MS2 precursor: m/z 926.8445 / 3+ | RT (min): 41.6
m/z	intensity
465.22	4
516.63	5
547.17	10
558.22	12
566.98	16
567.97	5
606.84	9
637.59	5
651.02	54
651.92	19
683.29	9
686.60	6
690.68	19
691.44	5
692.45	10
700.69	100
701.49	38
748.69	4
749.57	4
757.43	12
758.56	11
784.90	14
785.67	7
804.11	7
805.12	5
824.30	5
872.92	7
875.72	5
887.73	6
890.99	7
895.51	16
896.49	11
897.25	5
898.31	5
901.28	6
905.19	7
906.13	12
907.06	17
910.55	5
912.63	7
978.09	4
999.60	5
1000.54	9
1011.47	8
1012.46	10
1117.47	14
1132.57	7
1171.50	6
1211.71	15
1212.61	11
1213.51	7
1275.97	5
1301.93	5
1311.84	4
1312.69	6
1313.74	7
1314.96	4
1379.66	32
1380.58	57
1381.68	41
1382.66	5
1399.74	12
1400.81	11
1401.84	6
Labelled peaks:
547.17,y5
566.98,b6++
651.02,b8++
690.68,y13++
700.69,b9++
757.43,y7
784.90,b11++
999.60,y9
1011.47,b15++
1132.57,b6
1211.71,y11 or b7-H2O
1379.66,y13
1399.74,b9
1400.81,b9 M+1
Ranked matches:
1) (+229.16)-K(+229.16)DNSQTPAVPAPDLEPIPSTSR (90%)
Modifications: a TMT 6/10/11-plex tag on the N-terminus and a TMT 6/10/11-plex tag on K1 | Mass error: +5.4 ppm | Bonds covered: 7 of 21 | Protein: Multiple PDZ domain protein (Mpdz, Q8VBX6) | Species: Mus musculus | Neutral mass: 2777.512 Da

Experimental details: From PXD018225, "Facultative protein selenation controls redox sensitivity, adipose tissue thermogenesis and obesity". Species: Mus musculus. The protease here was trypsin. The measurements used LTQ Orbitrap Velos as the mass spectrometer and CID for fragmentation. The fragment scans are low resolution (about ±0.5 m/z).